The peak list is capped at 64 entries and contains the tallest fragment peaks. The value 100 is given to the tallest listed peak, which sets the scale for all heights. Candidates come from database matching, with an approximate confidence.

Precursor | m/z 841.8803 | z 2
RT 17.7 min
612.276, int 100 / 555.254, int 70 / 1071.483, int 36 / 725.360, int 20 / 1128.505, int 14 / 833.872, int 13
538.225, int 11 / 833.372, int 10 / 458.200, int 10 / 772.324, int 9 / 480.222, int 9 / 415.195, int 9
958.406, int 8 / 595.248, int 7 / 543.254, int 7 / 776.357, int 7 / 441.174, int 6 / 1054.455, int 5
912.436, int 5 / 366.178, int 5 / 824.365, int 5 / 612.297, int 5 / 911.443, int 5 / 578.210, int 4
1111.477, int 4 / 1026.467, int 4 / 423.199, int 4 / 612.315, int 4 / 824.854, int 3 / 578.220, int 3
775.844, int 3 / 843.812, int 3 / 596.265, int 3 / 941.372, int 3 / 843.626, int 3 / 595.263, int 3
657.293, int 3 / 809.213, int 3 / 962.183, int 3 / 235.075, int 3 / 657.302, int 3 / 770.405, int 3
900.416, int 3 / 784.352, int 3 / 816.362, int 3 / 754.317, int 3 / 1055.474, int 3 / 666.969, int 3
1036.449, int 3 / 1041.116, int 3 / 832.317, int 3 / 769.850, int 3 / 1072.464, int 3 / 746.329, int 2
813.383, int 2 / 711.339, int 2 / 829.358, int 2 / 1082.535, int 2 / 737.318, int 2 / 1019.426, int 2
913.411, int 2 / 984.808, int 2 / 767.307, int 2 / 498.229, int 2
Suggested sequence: NGKDQNDWIGPPNNN (99%)
Modifications: none; Formula: C70H103N23O26; Calculated mass: 1681.7445 Da; Error: +0.9 ppm; Cleavages seen: 8 of 14; Measured neutral mass: 1681.746 Da
Annotation: int. GPPN 366.18 | b(4) 415.20 | int. PPNN 423.20 | y(4)-NH3 441.17 | y(4) 458.20 | y(5)-NH3 538.23 | b(5) 543.25 | y(5) 555.25 | y(6)-NH3 595.25 | y(6) 612.28 | b(6) 657.29 | y(7) 725.36 | b(7)-H2O 754.32 | b(7) 772.32 | prec-NH3++ 833.37 | prec-NH3++ M+1 833.87 | y(8) 911.44 | b(8)-NH3 941.37 | b(8) 958.41 | y(9) 1026.47 | b(9)-NH3 1054.46 | b(9) 1071.48 | b(10)-NH3 1111.48 | b(10) 1128.51

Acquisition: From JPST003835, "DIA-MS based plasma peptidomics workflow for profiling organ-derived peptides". The material is from Mus musculus. Conditions of this sample: material: pancreas; extract: endogenous peptide extract. The peptides were not produced by a protease digestion step. The experiment used timsTOF HT as its mass spectrometer.